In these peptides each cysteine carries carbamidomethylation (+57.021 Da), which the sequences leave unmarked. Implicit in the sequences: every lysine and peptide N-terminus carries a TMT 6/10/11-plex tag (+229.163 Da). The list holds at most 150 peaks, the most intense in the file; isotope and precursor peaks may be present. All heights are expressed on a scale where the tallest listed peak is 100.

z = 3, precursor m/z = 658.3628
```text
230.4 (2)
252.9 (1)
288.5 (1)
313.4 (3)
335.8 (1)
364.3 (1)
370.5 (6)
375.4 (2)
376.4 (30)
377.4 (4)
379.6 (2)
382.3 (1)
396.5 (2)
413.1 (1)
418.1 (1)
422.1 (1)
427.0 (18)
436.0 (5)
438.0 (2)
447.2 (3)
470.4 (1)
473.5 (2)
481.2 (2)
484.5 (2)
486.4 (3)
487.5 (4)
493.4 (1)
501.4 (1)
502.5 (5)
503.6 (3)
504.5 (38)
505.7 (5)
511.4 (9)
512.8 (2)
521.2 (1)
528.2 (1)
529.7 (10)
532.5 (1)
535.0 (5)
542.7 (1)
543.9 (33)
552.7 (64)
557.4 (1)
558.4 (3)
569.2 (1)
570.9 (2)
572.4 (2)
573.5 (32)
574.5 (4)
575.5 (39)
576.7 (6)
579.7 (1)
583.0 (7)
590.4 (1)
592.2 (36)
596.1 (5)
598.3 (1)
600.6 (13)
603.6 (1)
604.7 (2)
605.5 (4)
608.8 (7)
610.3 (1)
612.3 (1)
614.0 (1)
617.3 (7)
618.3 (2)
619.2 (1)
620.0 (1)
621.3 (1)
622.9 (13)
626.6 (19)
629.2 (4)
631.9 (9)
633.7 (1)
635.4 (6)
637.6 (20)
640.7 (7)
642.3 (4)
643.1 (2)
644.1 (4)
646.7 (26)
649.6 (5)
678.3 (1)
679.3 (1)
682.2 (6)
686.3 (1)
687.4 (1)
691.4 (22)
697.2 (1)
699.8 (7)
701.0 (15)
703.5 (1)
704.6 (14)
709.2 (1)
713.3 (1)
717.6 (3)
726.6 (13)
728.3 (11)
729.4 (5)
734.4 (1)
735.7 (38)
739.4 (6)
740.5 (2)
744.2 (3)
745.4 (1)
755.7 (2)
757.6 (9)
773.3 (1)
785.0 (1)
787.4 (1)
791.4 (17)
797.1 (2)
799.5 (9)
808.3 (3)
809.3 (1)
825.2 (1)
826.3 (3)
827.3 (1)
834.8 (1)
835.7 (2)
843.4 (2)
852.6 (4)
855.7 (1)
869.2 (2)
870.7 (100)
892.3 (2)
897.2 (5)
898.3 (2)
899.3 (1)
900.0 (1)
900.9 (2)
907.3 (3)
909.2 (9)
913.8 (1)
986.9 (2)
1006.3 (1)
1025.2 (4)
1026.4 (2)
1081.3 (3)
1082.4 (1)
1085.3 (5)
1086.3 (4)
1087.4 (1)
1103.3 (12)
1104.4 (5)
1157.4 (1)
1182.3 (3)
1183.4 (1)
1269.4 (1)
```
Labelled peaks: 376.4 y1+, 377.4 y1+ isotope, 427.0 b7-H2O++, 436.0 b7++, 487.5 y2-NH3+, 502.5 b3+, 504.5 y2+, 505.7 y2+ isotope, 552.7 y8++, 558.4 y3-NH3+, 573.5 b4+, 574.5 b4+ isotope, 575.5 y3+, 592.2 b10++, 626.6 b11-H2O++, 701.0 y11++, 704.6 y4+, 726.6 b13-H2O++, 735.7 b13++, 757.6 b6+, 799.5 b14++, 870.7 b7+
Top candidate: GSQAPSLPNTSEAQK
Reliability: confident, 99%
Modifications: only the fixed ones
Formula: C78[13C]8H143N21[15N]2O29
Cleavages seen: 9 of 14
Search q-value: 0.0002
Measured neutral mass: 1972.067 Da
Residues whose order the peaks leave open: G1-Q3, P5-S6, P8-T10

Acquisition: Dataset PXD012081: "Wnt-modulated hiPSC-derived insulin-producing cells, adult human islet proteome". organism=Homo sapiens. Protease: trypsin. Acquisition details: instrument Orbitrap Fusion, fragmentation CID. Fragments were measured at unit resolution, so match them within 0.5 m/z.